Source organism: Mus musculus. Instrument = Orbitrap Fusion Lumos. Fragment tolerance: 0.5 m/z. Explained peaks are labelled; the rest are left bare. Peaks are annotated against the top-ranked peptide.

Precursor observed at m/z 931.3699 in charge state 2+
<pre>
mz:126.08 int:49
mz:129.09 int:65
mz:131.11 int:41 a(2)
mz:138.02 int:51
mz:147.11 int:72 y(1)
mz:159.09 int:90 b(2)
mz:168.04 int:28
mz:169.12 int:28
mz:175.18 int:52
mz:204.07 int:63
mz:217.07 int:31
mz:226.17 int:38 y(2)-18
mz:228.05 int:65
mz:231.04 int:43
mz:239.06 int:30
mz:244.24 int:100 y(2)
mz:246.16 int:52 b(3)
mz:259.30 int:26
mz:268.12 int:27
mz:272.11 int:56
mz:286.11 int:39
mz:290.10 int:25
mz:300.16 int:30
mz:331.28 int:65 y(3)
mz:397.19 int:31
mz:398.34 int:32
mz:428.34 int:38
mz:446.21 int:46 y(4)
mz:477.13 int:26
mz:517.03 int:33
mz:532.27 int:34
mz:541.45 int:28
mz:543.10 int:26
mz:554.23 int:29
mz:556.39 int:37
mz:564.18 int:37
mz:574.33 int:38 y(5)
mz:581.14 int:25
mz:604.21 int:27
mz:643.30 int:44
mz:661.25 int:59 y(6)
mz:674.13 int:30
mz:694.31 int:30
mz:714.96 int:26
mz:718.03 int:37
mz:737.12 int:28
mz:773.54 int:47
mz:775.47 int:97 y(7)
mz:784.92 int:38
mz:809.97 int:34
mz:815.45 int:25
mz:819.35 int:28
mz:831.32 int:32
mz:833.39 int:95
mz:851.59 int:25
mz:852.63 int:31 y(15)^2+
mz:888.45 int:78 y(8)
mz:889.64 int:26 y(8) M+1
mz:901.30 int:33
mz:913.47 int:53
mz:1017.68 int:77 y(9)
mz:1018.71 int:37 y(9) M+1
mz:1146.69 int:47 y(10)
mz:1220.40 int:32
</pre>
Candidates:
1. SASSDTS(ph)EELNSQDSPK, probability 30%
2. SASSDT(ph)SEELNSQDSPK, probability 25%
3. SASS(ph)DTSEELNSQDSPK, probability 25%
4. SAS(ph)SDTSEELNSQDSPK, probability 15%
Too few site-determining ions to place the modification firmly.
From protein: Na(+)/H(+) exchange regulatory cofactor NHE-RF1 (Nherf1, P70441)
Location: 283-299
Observed mass: 1860.725 Da